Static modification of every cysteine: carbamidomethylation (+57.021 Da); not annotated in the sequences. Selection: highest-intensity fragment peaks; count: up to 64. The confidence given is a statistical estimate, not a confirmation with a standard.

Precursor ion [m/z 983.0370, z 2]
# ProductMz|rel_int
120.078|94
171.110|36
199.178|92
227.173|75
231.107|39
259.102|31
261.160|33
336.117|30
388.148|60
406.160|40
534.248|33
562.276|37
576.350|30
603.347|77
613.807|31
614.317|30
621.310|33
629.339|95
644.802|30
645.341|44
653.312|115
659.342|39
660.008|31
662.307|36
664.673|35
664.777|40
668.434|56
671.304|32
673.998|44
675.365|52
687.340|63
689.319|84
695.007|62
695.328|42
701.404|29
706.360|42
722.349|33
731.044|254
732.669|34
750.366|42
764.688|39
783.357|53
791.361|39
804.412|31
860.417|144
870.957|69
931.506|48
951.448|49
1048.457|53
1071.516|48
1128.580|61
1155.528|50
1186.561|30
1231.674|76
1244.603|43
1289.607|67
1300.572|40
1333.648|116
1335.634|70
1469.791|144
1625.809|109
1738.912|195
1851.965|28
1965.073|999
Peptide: ILIGYDINGKPVYSGDLK, 0.60
Measured neutral mass: 1964.059 Da
Ion assignments: 1625.81 (y15); 199.18 (a2); 227.17 (b2); 675.37 (b6); 804.41 (y15-H2O++); 1851.97 (y17)

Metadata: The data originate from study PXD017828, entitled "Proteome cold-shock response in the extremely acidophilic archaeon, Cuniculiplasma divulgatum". Source species: Cuniculiplasma divulgatum. Sample conditions: strain: S5 (JCM 30642T); material: cells; medium: modified DSMZ medium 88. The proteins were cleaved with trypsin.